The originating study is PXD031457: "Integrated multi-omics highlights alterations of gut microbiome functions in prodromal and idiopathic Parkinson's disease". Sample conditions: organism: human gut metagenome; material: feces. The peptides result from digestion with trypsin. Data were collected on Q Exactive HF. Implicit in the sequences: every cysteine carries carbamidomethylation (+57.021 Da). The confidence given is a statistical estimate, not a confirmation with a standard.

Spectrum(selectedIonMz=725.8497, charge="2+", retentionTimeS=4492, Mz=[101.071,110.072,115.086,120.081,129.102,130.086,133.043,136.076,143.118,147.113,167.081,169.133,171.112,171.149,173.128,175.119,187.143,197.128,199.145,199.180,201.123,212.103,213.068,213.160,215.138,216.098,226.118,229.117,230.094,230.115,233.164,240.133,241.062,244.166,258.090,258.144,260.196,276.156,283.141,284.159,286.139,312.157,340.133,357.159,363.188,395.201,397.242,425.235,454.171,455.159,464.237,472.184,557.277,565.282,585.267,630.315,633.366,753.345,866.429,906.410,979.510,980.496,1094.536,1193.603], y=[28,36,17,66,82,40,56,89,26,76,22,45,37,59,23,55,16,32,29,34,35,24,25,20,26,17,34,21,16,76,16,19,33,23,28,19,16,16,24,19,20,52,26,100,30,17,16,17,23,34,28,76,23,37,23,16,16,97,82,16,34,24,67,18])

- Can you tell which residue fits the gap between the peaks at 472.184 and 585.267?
  The spacing comes out at 113.083. That corresponds to leucine or isoleucine (L/I), residue mass 113.084.

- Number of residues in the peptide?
  Its length is 13 residues.

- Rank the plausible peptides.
  CPVDIIGMTTSEK
Confidence: 99%

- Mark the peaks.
  * 357.16 = b(3)
* 753.35 = y(7)
* 129.10 = y(1)-H2O
* 866.43 = y(8)
* 147.11 = y(1)
* 472.18 = b(4)
* 1094.54 = y(10)
* 133.04 = a(1)
* 312.16 = internal-PVD
* 130.09 = y(1)-NH3
* 565.28 = y(5)
* 979.51 = y(9)
* 363.19 = y(3)
* 464.24 = y(4)
* 258.09 = b(2)
* 557.28 = a(5)
* 585.27 = b(5)
* 454.17 = b(4)-H2O
* 258.14 = y(2)-H2O
* 1193.60 = y(11)
* 276.16 = y(2)
* 230.09 = a(2)

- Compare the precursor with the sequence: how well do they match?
  Theoretical m/z 725.8495; mass error +0.3 ppm.

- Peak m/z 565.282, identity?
  The ion observed at m/z 565.282 is y(5). It represents the last 5 residues (TTSEK), charge 1+.

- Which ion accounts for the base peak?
  m/z 357.159 is due to b(3), that is, the first 3 residues (CPV), charge 1+.